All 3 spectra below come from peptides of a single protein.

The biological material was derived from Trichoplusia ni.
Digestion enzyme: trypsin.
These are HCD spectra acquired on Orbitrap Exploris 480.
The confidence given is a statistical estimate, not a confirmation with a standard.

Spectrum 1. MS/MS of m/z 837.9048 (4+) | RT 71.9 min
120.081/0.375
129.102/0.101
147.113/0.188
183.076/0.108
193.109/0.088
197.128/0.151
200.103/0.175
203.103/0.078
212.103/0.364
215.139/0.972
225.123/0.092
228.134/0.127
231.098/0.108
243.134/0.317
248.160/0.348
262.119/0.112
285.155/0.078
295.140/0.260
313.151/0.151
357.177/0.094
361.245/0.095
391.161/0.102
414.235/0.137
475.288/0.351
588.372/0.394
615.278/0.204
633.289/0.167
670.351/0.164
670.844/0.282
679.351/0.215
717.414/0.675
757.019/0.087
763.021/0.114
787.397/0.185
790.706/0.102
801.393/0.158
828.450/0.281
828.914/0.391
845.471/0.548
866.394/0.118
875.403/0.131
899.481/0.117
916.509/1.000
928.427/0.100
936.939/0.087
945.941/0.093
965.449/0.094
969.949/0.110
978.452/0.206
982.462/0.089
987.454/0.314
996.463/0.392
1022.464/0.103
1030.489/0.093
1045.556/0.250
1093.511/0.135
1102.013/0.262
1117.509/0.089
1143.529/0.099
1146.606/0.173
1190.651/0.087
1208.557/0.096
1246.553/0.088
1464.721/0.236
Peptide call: EIFNEIEQRDKEEETTPNTEAQEINITK 0.99
Labelled peaks: y1 147.113 | y2 248.160 | y3 361.245 | y4 475.288 | y5 588.372 | y6 717.414 | y7 845.471 | y8 916.509 | y9 1045.556 | y10 1146.606 | y12++ 679.351 | b2 243.134 | b5 633.289 | b15++ 945.941 | b16++ 996.463 | b18++ 1102.013 | y1-H2O 129.102 | y7-NH3 828.450 | y7-H2O++ 414.235 | y8-NH3 899.481 | y12-H2O++ 670.351 | y12-NH3++ 670.844 | y17-NH3++ 965.449 | b2-H2O 225.123 | b5-H2O 615.278 | b15-H2O++ 936.939 | b16-H2O++ 987.454 | b19-H2O++ 1143.529 | a2 215.139 | int. AQ 200.103 | int. TT 203.103 | int. PN 212.103 | int. IN 228.134 | int. ET 231.098 | int. FN 262.119 | int. TPN-H2O 295.140 | int. TPN 313.151 | int. NEI 357.177 | int. FNE 391.161 | F immonium 120.081

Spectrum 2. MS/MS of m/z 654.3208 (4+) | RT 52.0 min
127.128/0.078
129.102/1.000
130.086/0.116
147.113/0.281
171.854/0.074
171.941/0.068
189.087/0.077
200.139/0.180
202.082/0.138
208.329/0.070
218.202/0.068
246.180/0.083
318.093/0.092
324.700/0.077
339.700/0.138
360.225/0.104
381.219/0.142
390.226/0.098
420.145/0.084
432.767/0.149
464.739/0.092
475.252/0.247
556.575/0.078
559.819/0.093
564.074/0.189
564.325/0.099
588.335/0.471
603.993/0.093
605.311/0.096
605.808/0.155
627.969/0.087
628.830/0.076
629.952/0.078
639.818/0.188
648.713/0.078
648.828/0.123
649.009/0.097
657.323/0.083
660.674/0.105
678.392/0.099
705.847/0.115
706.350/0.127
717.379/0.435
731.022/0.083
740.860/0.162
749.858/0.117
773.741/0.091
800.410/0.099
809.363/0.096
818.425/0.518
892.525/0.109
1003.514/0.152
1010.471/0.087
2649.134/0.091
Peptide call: AKLEVHTISDDSNSNGQTEIDNVK 0.99
Labelled peaks: y1 147.113 | y2 246.180 | y3 360.225 | y4 475.252 | y5 588.335 | y6 717.379 | y7 818.425 | y9 1003.514 | b2 200.139 | b6 678.392 | b6++ 339.700 | b7++ 390.226 | b8 892.525 | b11++ 605.311 | b12++ 648.828 | b13++ 705.847 | y1-H2O 129.102 | y1-NH3 130.086 | y7-H2O 800.410 | y8-H2O++ 464.739 | b7-H2O++ 381.219 | b12-H2O++ 639.818 | int. SN 202.082 | int. SDD 318.093 | b13++ isotope 706.350

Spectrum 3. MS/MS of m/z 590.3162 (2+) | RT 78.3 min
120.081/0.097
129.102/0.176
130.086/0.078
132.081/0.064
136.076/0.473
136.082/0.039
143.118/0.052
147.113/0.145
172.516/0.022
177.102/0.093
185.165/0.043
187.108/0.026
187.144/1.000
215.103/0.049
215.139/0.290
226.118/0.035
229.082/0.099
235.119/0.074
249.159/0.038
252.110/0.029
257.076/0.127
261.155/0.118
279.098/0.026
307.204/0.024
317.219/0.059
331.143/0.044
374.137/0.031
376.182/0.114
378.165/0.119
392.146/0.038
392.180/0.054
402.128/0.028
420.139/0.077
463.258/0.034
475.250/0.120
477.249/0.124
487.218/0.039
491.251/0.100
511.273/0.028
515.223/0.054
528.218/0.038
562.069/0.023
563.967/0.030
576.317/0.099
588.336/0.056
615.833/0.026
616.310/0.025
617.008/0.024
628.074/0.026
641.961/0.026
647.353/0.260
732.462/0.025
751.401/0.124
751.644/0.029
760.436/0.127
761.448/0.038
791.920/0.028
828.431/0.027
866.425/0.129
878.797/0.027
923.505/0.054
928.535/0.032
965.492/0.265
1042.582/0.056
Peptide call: TIVDYLVDNK 0.99
Labelled peaks: y1 147.113 | y2 261.155 | y3 376.182 | y4 475.250 | y5 588.336 | y6 751.401 | y7 866.425 | y8 965.492 | b2 215.139 | y1-H2O 129.102 | y1-NH3 130.086 | a2 187.144 | int. VD-CO 187.108 | int. VD 215.103 | int. DY 279.098 | int. VDY 378.165 | int. DYL 392.180 | int. IVDY 491.251 | Y immonium 136.076

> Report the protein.
Uncharacterized protein LOC113494676 isoform X1 (LOC113494676, A0A7E5VKP1).